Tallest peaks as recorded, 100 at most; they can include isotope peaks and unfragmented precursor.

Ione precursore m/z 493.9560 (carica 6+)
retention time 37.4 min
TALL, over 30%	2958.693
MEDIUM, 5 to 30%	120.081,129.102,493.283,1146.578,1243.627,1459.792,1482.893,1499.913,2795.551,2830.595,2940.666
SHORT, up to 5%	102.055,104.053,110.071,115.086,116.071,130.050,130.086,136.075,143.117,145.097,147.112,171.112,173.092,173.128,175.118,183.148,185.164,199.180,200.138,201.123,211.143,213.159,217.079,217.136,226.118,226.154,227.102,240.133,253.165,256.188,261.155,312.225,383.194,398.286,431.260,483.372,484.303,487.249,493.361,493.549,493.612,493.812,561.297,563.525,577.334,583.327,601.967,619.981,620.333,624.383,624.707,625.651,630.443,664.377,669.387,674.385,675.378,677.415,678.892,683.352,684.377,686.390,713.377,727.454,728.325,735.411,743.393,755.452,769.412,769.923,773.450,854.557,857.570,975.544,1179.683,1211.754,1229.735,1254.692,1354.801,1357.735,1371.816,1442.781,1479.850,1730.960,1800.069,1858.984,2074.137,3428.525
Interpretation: IRKLFNLSKEDDVRQYVVRKPLNK
Match probability: 90%
Chemical formula: C133H224N40O36; Calculated monoisotopic mass: 2957.6927 Da; Error: -0.1 ppm; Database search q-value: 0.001; Protein match: Small ribosomal subunit protein eS6 (Rps6, P62754); Position in protein: 141-164; Protein's organism: Mus musculus; Observed mass: 2957.692 Da; Order taken from the database: I1-K3, F5-L7, S8-E10, V13-V17, R19-L22
Peak labels: {"102.055": "immonium E", "120.081": "immonium F", "129.102": "y1-H2O", "130.086": "y1-NH3", "136.075": "immonium Y", "147.112": "y1", "253.165": "b2-NH3", "256.188": "b4++", "261.155": "y2", "398.286": "b3", "664.377": "b11-NH3++", "735.411": "b18+++", "755.452": "b6-NH3", "854.557": "y7", "1229.735": "b10", "1459.792": "b12", "1479.850": "precursor++", "1482.893": "y12-NH3", "1499.913": "y12", "2074.137": "y17", "2795.551": "b23-NH3", "2958.693": "precursor"}

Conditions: Species sampled: Mus musculus. Note that the peptides were measured with no protease digestion. MS instrument: Q Exactive.